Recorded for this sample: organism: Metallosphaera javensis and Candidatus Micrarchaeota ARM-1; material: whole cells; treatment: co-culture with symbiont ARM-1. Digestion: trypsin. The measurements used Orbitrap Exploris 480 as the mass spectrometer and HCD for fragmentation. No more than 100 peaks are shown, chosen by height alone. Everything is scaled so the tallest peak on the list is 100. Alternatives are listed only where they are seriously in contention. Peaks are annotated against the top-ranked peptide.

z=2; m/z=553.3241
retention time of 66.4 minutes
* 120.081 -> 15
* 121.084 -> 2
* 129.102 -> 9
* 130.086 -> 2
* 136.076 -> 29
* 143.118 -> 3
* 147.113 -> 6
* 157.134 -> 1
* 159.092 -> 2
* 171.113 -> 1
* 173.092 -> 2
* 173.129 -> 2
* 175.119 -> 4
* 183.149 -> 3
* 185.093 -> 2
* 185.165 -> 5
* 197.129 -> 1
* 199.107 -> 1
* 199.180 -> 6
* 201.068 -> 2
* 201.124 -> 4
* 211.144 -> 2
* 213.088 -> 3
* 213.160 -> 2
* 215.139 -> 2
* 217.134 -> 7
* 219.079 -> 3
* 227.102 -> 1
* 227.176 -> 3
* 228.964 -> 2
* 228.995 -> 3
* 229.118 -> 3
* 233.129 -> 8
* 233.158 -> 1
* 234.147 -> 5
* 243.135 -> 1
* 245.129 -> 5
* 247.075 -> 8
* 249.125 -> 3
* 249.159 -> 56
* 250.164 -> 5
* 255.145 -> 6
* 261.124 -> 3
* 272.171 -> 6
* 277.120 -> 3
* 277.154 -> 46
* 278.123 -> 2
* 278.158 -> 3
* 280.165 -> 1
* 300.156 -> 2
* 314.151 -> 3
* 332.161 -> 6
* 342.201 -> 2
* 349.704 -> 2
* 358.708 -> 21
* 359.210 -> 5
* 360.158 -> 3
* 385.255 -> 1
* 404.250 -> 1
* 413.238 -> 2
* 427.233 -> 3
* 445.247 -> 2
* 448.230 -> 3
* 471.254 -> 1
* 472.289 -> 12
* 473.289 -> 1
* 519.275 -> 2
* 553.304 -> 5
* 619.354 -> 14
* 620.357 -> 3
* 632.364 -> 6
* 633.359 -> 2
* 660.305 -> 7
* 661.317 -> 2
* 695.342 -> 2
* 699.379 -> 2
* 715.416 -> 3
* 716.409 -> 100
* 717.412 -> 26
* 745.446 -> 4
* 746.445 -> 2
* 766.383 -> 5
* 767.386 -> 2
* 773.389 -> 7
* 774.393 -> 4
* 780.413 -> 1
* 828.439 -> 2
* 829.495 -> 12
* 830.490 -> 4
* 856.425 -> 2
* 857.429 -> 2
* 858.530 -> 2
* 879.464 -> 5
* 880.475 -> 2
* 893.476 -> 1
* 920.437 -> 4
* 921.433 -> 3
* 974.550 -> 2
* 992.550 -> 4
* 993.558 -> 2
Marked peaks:
175.119  y1
272.171  y2
385.255  y3
472.289  y4
619.354  y5
716.409  y6
358.708  y6 2+
829.495  y7
992.550  y8
277.154  b2
255.145  y2-NH3
699.379  y6-NH3
349.704  y6-H2O 2+
974.550  y8-H2O
249.159  a2
173.129  int(SI-CO)
183.149  int(IP-CO)
201.124  int(SI)
211.144  int(IP)
217.134  int(PF-CO)
245.129  int(PF)
314.151  int(PFS-H2O)
332.161  int(PFS)
445.247  int(IPFS)
120.081  F immonium
136.076  Y immonium
121.084  F immonium iso1
250.164  a2 iso1
278.158  b2 iso1
359.210  y6 2+ iso1
473.289  y4 iso1
620.357  y5 iso1
717.412  y6 iso1
993.558  y8 iso1
Potential peptides:
1) LYIPFSIPR [99%]
Molecular formula: C55H84N12O12; Monoisotopic mass: 1104.6332 Da; Precursor error: +0.4 ppm; Intensity explained: 68%; Backbone bonds with an ion: 8 of 8; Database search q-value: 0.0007; Order not fixed by the main ion series: none